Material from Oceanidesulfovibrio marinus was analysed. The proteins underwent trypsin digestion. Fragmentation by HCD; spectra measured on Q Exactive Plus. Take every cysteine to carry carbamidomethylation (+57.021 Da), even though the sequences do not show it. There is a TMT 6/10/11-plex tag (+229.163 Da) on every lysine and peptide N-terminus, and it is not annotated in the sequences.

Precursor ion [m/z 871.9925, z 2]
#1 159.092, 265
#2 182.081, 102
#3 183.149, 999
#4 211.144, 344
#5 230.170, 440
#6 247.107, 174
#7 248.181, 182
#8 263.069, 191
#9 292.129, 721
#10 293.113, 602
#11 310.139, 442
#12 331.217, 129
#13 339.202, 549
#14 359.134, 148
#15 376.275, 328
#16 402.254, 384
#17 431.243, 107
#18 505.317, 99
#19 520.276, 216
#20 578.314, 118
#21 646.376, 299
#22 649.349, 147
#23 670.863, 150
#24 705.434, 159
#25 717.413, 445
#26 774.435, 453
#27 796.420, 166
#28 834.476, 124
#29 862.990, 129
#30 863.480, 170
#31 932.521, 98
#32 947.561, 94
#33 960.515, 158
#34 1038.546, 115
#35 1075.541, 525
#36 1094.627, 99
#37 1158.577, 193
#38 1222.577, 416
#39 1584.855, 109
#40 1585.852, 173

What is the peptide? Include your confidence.
SNFAFLESLEK
Estimated probability: 99%

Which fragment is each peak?
- cleaved tag, 230.170
- y1, 376.275
- b2, 431.243
- y2, 505.317
- b3, 578.314
- b4, 649.349
- y4, 705.434
- b5, 796.420
- y5, 834.476
- p-H2O²⁺, 862.990
- p-NH3²⁺, 863.480
- y6, 947.561
- b7, 1038.546
- y7, 1094.627

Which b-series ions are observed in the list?
b2, b3, b4, b5 and b7.

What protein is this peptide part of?
Tetratricopeptide repeat protein (E8L03_18145, A0ABX6NKH8), residues 72 to 82 (not unique: other genes encoding it, 1).